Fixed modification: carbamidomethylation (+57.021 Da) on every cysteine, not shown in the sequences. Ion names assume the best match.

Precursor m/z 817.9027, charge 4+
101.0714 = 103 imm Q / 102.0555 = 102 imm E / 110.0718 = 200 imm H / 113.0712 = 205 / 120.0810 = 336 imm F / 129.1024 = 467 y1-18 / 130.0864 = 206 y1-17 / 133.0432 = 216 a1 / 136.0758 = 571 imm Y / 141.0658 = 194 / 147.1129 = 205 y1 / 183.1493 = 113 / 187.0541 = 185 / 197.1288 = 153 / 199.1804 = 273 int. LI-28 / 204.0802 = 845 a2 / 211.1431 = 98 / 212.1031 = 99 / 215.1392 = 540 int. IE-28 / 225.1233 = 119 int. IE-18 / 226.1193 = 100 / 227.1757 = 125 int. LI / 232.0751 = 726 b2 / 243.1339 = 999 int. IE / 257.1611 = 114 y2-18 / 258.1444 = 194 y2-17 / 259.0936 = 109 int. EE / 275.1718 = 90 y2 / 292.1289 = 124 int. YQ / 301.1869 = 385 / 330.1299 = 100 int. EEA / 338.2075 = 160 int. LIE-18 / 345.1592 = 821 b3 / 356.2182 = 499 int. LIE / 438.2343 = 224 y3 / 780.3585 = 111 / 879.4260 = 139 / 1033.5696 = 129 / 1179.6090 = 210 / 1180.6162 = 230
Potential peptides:
* CALIEEAYGLDKIEFLQSHENQEIYQK, probability 0.60
Precursor neutral mass: 3267.582 Da

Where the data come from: Sample: Homo sapiens. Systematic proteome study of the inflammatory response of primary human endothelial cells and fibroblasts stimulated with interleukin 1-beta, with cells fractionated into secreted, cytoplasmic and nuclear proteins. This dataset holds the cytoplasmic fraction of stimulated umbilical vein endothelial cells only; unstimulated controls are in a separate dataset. Experimental condition: strain: HUVEC (primary human umbilical vein endothelial cells); material: endothelial cells; treatment: interleukin 1-beta; extract: cytoplasmic fraction; method: Q Exactive, data-dependent acquisition, label-free. The peptide ions were fragmented by HCD.